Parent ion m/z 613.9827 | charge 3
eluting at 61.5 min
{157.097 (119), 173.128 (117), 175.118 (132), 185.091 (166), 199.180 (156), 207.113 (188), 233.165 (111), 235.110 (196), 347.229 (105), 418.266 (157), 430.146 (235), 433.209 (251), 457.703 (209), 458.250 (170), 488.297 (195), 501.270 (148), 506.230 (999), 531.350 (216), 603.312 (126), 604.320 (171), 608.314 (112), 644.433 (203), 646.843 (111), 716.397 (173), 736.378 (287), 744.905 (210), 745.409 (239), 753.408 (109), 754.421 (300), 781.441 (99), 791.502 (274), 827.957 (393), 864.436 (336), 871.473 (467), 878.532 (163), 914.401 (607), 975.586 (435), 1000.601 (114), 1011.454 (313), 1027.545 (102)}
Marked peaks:
y1 175.118
b3 433.209
y7^2 457.703
y3 458.250
y8^2 506.230
b6 716.397
y7 914.401
y8 1011.454
Rank 1: [Carbamidomethyl]-IFDLIGLPPEDDWPR
Certainty: very low, 25%
Competing matches: IFD[Carbamidomethyl]LIGLPPEDDWPR (very low, 10%)
The fragments leave the site open.
Precursor neutral mass: 1838.926 Da

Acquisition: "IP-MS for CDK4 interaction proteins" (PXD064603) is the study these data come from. The specimen is from Homo sapiens. Recorded for this sample: strain: HEK-293T; material: cells; genotype: Flag-CDK4 overexpression; treatment: anti-Flag immunoprecipitation; time: 48 h after transfection; extract: Flag M2-agarose pull-down, SDS-PAGE. The sample was digested using trypsin. Instrument used: Orbitrap Fusion Lumos. Fragmentation used: HCD.